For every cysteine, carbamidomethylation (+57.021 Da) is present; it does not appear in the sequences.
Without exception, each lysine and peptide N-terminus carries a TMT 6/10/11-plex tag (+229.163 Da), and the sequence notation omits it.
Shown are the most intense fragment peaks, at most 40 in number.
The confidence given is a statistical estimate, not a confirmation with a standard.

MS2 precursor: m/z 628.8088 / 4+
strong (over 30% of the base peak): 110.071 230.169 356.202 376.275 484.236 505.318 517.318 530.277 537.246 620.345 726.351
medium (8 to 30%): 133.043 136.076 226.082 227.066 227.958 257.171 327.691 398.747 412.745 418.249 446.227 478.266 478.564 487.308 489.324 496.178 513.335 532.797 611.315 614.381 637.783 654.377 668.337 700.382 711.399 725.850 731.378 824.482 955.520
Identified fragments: imm. H = 110.071, tag ion = 230.169, b4(2+) = 327.691, b5(2+) = 356.202, y1 = 376.275, b6(2+) = 412.745, b2 = 418.249, b7(2+) = 478.266, b11(3+) = 484.236, y2-18 = 487.308, a3 = 489.324, HEND internal = 496.178, y2 = 505.318, b3 = 517.318, b9(2+) = 611.315, y3 = 620.345, y9-17(2+) = 637.783, b4 = 654.377, b10(2+) = 668.337, b5 = 711.399, b11(2+) = 725.850, b11(2+) isotope = 726.351, y4-17 = 731.378, b6 = 824.482, b7 = 955.520
Best hit: STVHGIMHENDAQDQDEK, 0.99
Modifications: only the fixed ones
Formula: C98[13C]8H168N28[15N]2O38S
Calculated monoisotopic mass: 2511.2066 Da
Precursor mass error: -0.2 ppm
Intensity explained: 73%
Bonds covered: 12 of 17
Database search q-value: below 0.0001
Taxon: Drosophila melanogaster
Precursor neutral mass: 2511.206 Da
Order taken from the database: S1-T2, H8-E9, A12-Q15

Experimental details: The origin of the sample is Drosophila melanogaster. The sample: material: embryos; time: 18-24 h after egg laying; extract: anti-HA immunoprecipitation; mixed conditions: BRWD3-HA IP and Oregon-R control IP, 3 replicates each. Protease for the digest: trypsin. Instrument: Orbitrap Fusion (fragmentation by HCD).